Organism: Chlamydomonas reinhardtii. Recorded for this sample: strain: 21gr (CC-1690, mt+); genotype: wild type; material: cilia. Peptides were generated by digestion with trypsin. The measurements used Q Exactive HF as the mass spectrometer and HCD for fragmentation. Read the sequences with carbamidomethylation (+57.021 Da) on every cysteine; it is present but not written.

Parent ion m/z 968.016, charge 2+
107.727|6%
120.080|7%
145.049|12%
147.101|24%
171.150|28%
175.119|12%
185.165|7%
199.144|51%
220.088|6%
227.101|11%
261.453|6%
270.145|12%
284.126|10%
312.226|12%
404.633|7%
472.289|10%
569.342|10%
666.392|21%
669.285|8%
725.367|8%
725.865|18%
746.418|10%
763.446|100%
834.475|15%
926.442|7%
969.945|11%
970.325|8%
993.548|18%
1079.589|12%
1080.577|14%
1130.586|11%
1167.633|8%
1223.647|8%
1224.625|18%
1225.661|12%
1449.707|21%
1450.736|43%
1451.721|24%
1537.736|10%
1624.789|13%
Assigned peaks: y(1) 175.119, y(4) 472.289, y(5) 569.342, y(6) 666.392, y(7) 763.446, y(8) 834.475, y(11) 1079.589, y(13) 1223.647, y(15) 1449.707, y(15)(2+) 725.367, b(2) 199.144, b(3) 312.226, y(7)-17 746.418, a(2) 171.150, int(PE) 227.101, int(TAP) 270.145, int(PEG) 284.126
Likeliest peptide: VVLSSPEGSSGTAPPPPVTR, 99%
Mods: none
Calculated mass: 1934.0109 Da
Share of listed intensity explained: 54%
Backbone bonds with an ion: 11 of 19
Taxon: Chlamydomonas reinhardtii